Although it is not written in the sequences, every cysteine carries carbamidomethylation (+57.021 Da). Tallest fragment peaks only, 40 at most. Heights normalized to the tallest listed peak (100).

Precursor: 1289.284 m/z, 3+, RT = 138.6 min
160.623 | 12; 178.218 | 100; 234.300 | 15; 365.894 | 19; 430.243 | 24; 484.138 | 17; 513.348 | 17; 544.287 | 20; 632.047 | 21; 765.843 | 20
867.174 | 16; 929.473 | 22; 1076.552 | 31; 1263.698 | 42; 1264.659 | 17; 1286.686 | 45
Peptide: LQGAVPFVHTNVPQSMFSYDCSNPLFGQTVNPWK (confidence 0.60)
Ions assigned: 1286.686 -> y11; 1263.698 -> b12; 1076.552 -> y9; 430.243 -> y3; 929.473 -> y8; 544.287 -> y4

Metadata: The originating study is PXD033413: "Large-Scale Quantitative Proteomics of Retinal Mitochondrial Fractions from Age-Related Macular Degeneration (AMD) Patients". The biological material was derived from Homo sapiens. Experimental condition: material: retinal pigment epithelium, organelle-enriched fraction; clinical group: no AMD (Minnesota Grading System stage 1). Digested with trypsin. Spectra from Orbitrap Fusion Lumos.